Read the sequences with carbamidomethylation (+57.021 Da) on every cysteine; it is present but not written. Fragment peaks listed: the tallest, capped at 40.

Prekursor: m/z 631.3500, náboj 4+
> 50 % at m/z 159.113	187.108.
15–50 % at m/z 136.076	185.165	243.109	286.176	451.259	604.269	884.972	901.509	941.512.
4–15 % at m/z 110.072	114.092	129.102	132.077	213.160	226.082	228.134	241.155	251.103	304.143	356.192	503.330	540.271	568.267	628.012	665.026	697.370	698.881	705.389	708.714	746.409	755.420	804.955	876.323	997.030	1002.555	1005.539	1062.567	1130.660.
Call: SVVLNQLCVLHEKTPVSDRVTK, 0.99
Modifications: only the fixed ones; Chemical formula: C109H188N32O34S; Theoretical neutral mass: 2521.3686 Da; Explained intensity: 79%; Protein: Albumin (ALB, P02768); Taxon: Homo sapiens
Peaks accounted for:
503.33,y4
705.39,y6
901.51,y8
451.26,y8++
1002.56,y9
1130.66,y10
698.88,y12++
755.42,y13++
804.96,y14++
884.97,y15++
941.51,y16++
628.01,y16+++
1005.54,y17++
1062.57,y18++
708.71,y18+++
746.41,y19+++
187.11,b2
286.18,b3
129.10,y1-H2O
997.03,y17-NH3++
159.11,a2
185.17,internal VL-CO
213.16,internal VL
228.13,internal LN
243.11,internal NQ
356.19,internal LNQ
110.07,imm H

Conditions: Derived from Homo sapiens. Sample conditions: material: urine; clinical group: healthy; extract: protein fraction (ultrafiltration retentate, digested); fraction: fraction 7-9; method: LC-MS/MS, Q Exactive. Fragmentation by HCD.